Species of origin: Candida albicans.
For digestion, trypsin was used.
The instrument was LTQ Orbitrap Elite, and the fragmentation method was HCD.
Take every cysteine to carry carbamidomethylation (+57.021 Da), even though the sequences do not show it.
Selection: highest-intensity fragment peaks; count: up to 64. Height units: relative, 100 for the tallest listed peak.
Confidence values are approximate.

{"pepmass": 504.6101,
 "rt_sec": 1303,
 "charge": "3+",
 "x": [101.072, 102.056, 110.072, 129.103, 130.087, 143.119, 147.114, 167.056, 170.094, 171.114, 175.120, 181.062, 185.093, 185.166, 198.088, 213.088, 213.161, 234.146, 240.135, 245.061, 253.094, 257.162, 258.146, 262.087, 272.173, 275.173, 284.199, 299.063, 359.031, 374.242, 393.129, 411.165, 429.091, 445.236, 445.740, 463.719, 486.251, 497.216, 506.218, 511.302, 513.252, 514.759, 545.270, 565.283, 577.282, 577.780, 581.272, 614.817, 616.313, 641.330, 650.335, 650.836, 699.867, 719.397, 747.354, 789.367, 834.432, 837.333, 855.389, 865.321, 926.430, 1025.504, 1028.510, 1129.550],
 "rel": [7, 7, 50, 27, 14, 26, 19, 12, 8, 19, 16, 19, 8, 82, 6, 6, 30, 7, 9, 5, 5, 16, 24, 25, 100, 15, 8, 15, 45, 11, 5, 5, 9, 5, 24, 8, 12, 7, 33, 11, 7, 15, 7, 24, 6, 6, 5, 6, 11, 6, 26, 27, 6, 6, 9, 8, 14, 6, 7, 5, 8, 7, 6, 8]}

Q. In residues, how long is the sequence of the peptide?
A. 14 residues in total.

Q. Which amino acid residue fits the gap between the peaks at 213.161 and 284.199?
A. Taking the difference yields 71.038, in agreement with alanine (A), residue mass 71.037.

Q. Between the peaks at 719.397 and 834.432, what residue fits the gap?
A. Observed difference: 115.035. Matching residue: aspartate (D). Residue mass: 115.027.

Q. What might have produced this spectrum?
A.
  IVAVTGHDAHHVQK - very strong, 99%

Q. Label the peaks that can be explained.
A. immonium Q 101.072, immonium H 110.072, y1-H2O 129.103, y1-NH3 130.087, y1 147.114, a2 185.166, b2 213.161, y2-H2O 257.162, y2-NH3 258.146, y2 275.173, b3 284.199, y3 374.242, internal-TGHD 411.165, internal-AHHV 445.236, y8++ 486.251, y4 511.302, y9++ 514.759, y10++ 565.283, y11++ 614.817, y12-H2O++ 641.330, y12++ 650.335, y12++ 13C 650.836, y13++ 699.867, y6 719.397, y7 834.432, y9 1028.510, y10 1129.550

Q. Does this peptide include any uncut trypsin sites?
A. The peptide contains none.

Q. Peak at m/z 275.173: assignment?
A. The annotation at m/z 275.173 is y2, which stands for the last 2 residues (QK), charge 1+.

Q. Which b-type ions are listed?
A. b2 and b3.